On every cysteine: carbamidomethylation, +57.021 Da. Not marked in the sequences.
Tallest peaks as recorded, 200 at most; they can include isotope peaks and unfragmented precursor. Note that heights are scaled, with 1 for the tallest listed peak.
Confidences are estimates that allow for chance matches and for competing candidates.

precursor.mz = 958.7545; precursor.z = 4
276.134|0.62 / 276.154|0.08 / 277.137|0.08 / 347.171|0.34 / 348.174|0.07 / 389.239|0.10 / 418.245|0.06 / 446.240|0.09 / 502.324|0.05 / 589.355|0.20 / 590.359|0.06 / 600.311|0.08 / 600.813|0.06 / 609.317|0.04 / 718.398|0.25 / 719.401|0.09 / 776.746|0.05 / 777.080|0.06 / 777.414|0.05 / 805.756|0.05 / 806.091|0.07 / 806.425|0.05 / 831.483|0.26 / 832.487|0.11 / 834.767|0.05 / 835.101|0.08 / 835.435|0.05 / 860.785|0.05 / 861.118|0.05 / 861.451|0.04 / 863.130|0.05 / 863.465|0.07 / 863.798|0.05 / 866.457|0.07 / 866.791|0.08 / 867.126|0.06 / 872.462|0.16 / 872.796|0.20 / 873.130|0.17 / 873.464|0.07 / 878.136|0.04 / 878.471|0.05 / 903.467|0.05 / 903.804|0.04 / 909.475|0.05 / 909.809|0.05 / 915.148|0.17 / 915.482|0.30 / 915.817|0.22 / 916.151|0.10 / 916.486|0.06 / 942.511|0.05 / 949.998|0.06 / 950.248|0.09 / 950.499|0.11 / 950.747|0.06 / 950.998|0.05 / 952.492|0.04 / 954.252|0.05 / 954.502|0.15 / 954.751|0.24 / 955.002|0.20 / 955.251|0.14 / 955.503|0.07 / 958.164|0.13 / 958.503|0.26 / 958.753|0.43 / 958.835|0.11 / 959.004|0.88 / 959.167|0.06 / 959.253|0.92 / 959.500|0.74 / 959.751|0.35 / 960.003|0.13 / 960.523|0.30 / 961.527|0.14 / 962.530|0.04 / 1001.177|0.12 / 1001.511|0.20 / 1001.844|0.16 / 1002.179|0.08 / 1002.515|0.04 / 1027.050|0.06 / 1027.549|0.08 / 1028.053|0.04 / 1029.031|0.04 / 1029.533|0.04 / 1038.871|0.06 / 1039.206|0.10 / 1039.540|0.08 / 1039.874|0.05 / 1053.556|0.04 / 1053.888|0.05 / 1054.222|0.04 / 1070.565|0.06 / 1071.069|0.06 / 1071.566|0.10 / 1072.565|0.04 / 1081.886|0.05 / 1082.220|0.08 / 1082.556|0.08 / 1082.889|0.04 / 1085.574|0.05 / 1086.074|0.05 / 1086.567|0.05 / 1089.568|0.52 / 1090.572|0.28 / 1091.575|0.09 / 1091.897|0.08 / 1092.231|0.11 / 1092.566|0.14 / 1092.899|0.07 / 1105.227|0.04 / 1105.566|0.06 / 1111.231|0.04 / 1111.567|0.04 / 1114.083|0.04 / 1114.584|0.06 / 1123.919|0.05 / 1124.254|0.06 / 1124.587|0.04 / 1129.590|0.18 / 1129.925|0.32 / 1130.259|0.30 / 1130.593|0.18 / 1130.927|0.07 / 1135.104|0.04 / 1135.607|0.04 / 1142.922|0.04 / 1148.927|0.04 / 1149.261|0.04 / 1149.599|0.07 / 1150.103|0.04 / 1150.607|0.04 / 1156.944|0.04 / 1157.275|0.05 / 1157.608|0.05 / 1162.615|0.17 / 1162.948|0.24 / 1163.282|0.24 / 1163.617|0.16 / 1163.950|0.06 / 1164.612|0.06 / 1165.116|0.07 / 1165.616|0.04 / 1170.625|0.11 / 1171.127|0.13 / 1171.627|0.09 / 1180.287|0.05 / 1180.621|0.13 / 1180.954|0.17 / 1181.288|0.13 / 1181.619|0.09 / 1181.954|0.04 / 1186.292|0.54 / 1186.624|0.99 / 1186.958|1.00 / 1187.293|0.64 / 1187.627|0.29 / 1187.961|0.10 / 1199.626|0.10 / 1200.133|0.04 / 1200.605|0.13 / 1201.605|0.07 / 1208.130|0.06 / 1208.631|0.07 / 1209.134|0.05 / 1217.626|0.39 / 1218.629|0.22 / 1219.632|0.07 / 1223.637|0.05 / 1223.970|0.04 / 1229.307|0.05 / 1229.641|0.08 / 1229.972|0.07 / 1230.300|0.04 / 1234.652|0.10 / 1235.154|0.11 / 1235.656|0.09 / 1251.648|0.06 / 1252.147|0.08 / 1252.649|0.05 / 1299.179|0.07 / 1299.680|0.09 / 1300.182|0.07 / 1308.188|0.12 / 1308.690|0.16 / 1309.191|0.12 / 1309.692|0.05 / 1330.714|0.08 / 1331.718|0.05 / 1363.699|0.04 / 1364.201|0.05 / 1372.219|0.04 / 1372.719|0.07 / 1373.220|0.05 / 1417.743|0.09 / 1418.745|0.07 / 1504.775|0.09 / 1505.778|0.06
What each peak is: y2 +EK 276.15 | y3 +L 389.24 | y4 +L 502.32 | y5 +S 589.36 | y6 +E 718.40 | y7 +L 831.48 | y8 +E 960.52 | y9 +E 1089.57 | y10 +Q 1217.63 | y10^2+ 609.32 | y11 +L 1330.71 | y12 +S 1417.74 | y13 +S 1504.78 | y26^3+ 1053.56 | y28^3+ +LD 1129.59 | y29^3+ +V 1162.62 | b2 +FQ 276.13 | b3 +A 347.17 | b4 +V 446.24 | b19^3+ 776.75 | b20^2+ +S 1208.13 | b20^3+ 805.76 | b21^2+ +S 1251.65 | b21^3+ 834.77 | b22^2+ +L 1308.19 | b22^3+ 872.46 | b23^2+ +Q 1372.22 | b23^3+ 915.15 | b25^3+ +EE 1001.18 | b26^3+ +L 1038.87 | b27^3+ +E 1081.89 | b30^3+ +SLL 1186.29 | b31^3+ +E 1229.31 | y8-H2O 942.51 | y9-H2O 1071.57 | y10-H2O 1199.63 | y10-NH3 1200.61 | y10-H2O^2+ 600.31 | b22-H2O^2+ 1299.18 | b23-NH3^2+ 1363.70 | a4 418.25 | parent-H2O^4+ 954.25 | parent-NH3^4+ 954.50 | parent^4+ 958.75 | b2 iso1 277.14 | b3 iso1 348.17 | y5 iso1 590.36 | y10-H2O^2+ iso1 600.81 | y6 iso1 719.40 | b19^3+ iso1 777.08 | b19^3+ iso2 777.41 | b20^3+ iso1 806.09 | b20^3+ iso2 806.43 | y7 iso1 832.49 | b21^3+ iso1 835.10 | b21^3+ iso2 835.44 | b22^3+ iso1 872.80 | b22^3+ iso2 873.13 | b22^3+ iso3 873.46 | b23^3+ iso1 915.48 | b23^3+ iso2 915.82 | b23^3+ iso3 916.15 | parent-NH3^4+ iso1 954.75 | parent-NH3^4+ iso2 955.00 | parent-NH3^4+ iso3 955.25 | parent^4+ iso1 959.00 | parent^4+ iso2 959.25 | parent^4+ iso3 959.50 | y8 iso1 961.53 | y8 iso2 962.53 | b25^3+ iso1 1001.51 | b25^3+ iso2 1001.84 | b25^3+ iso3 1002.18 | b26^3+ iso1 1039.21 | b26^3+ iso2 1039.54 | b26^3+ iso3 1039.87 | y26^3+ iso1 1053.89 | y26^3+ iso2 1054.22 | y9-H2O iso1 1072.57 | b27^3+ iso1 1082.22 | b27^3+ iso2 1082.56 | b27^3+ iso3 1082.89 | y9 iso1 1090.57 | y9 iso2 1091.58 | y28^3+ iso1 1129.93 | y28^3+ iso2 1130.26 | y28^3+ iso3 1130.59 | y29^3+ iso1 1162.95 | y29^3+ iso2 1163.28 | y29^3+ iso3 1163.62 | b30^3+ iso1 1186.62 | b30^3+ iso2 1186.96 | b30^3+ iso3 1187.29 | y10-NH3 iso1 1201.61 | b20^2+ iso1 1208.63 | b20^2+ iso2 1209.13 | y10 iso1 1218.63 | y10 iso2 1219.63 | b31^3+ iso1 1229.64 | b31^3+ iso2 1229.97 | b31^3+ iso3 1230.30 | b21^2+ iso1 1252.15 | b21^2+ iso2 1252.65 | b22-H2O^2+ iso1 1299.68 | b22-H2O^2+ iso2 1300.18 | b22^2+ iso1 1308.69 | b22^2+ iso2 1309.19 | b22^2+ iso3 1309.69 | y11 iso1 1331.72 | b23-NH3^2+ iso1 1364.20 | b23^2+ iso1 1372.72 | b23^2+ iso2 1373.22 | y12 iso1 1418.75 | y13 iso1 1505.78
ID: FQAVLDELKQKEDREKEQLSSLQEELESLLEK
Confidence: 0.99
Runners-up: n/a
Modifications: none
Chemical formula: C166H275N43O60
Theoretical neutral mass: 3830.9789 Da
Error: +2.6 ppm
Backbone bonds with an ion: 17 of 31
Taxon: Homo sapiens
Observed mass: 3830.989 Da
Stretches of unproven order: F1-Q2, L5-D6, E7-L19

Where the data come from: The sample was sourced from Homo sapiens. Digestion of the proteins employed trypsin. Method used for fragmentation: HCD.